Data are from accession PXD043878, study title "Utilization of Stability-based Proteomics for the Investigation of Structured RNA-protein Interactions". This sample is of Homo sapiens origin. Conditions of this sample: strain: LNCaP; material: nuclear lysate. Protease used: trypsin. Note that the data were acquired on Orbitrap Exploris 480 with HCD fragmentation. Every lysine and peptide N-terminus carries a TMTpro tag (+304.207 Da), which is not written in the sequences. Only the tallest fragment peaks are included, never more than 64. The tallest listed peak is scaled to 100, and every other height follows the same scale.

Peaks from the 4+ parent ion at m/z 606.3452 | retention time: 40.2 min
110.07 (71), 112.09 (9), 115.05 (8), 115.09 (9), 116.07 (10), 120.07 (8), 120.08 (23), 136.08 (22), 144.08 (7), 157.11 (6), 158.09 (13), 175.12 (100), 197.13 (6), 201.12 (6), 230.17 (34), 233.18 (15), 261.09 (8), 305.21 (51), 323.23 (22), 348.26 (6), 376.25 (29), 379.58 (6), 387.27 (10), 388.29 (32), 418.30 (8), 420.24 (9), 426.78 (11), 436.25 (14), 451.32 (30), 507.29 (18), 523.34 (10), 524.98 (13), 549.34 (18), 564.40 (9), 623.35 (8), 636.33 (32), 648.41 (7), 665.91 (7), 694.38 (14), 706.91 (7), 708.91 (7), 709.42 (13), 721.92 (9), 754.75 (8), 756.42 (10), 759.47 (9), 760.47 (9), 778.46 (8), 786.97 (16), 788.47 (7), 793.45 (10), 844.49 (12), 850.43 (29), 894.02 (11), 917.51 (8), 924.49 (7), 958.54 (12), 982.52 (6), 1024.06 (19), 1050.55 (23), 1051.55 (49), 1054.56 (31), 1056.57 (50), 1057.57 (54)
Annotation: 112.09 [Imm-R-NH3], 157.11 [y1-H2O], 158.09 [y1-NH3], 175.12 [y1], 305.21 [whole tag], 348.26 [a1], 376.25 [b1], 387.27 [y3], 507.29 [b2], 523.34 [y6 2+], 524.98 [y10 3+], 636.33 [b3], 665.91 [y8 2+], 721.92 [y9-NH3 2+], 778.46 [y10-NH3 2+], 786.97 [y10 2+], 844.49 [y11 2+], 850.43 [b5], 894.02 [y12 2+], 958.54 [y13 2+], 1024.06 [y14 2+]
Peptide candidates:
#1 AMEVDIEERPKELVR | 0.99
Intensity explained: 37%
Bond coverage: 9 of 14
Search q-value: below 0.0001
Measured neutral mass: 2421.352 Da